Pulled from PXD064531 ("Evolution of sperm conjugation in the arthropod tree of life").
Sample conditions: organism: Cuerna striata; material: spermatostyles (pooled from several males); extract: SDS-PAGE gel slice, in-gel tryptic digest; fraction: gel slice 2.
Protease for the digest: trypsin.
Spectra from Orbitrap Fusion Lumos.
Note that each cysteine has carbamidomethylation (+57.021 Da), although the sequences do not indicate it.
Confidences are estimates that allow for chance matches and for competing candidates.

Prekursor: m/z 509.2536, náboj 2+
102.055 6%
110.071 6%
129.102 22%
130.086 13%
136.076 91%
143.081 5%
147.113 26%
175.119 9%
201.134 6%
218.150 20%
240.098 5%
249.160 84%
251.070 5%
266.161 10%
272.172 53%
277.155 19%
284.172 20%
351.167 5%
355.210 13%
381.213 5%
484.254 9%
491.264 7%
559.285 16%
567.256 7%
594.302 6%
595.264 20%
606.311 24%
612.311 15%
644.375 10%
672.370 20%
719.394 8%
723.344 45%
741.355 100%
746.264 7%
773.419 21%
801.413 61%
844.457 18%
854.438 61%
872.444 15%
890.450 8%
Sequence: YLEQEAHK
ID confidence: 0.99
Close rivals: none
Calculated mass: 1016.4927 Da; Backbone bonds with an ion: 7 of 7; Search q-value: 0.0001; Precursor neutral mass: 1016.493 Da
Peak assignments: {"y6": 741.355, "immonium Y": 136.076, "a2": 249.160, "y7": 854.438, "y6-H2O": 723.344, "y1": 147.113, "y1-H2O": 129.102, "y2": 284.172, "b2": 277.155, "y5": 612.311, "y3": 355.210, "y1-NH3": 130.086, "y2-H2O": 266.161, "y4": 484.254, "y5-H2O": 594.302, "immonium E": 102.055, "immonium H": 110.071}
Further peaks fit a co-eluting peptide: RATETLEAK (2+), giving y2 218.150, b5 559.285, b6 672.370, b7 801.413, b8 872.444